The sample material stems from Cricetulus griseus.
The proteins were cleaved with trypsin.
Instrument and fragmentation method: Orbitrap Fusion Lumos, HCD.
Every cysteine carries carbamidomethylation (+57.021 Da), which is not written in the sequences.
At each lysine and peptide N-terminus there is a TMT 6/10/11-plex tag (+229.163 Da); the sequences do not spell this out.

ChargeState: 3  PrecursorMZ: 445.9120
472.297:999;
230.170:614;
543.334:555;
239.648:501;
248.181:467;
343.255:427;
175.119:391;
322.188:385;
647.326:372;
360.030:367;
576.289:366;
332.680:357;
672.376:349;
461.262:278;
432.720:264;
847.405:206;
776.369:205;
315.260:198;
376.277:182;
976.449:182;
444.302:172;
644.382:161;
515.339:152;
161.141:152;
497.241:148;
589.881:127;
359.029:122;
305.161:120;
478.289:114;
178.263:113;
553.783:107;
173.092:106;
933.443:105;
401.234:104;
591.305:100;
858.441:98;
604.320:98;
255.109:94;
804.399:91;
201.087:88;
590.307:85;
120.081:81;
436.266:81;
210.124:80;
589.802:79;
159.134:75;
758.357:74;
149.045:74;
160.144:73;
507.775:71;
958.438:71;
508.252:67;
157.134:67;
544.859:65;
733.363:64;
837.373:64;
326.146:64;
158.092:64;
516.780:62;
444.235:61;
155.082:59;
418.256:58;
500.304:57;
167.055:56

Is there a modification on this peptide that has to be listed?
No, nothing to report.

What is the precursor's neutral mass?
Neutral mass = 3 × (m/z − 1.00728) = 1334.714 Da.

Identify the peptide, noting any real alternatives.
  LEAEADRFR, probability 99%

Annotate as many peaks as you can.
* 120.081 = imm F
* 158.092 = y1-NH3
* 173.092 = int EA-CO
* 175.119 = y1
* 201.087 = int EA
* 230.170 = cleaved tag
* 239.648 = y3++
* 305.161 = y2-NH3
* 315.260 = a1
* 322.188 = y2
* 332.680 = y5++
* 343.255 = b1
* 432.720 = y7++
* 444.302 = a2
* 461.262 = y3-NH3
* 472.297 = b2
* 478.289 = y3
* 497.241 = y8++
* 507.775 = b7++
* 515.339 = a3
* 543.334 = b3
* 576.289 = y4-NH3
* 644.382 = a4
* 647.326 = y5-NH3
* 672.376 = b4
* 776.369 = y6-NH3
* 847.405 = y7-NH3
* 858.441 = b6
* 976.449 = y8-NH3

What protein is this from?
Plectin (PLEC, Q9JI55), residues 1715 to 1723 (other genes whose proteins hold it: 1).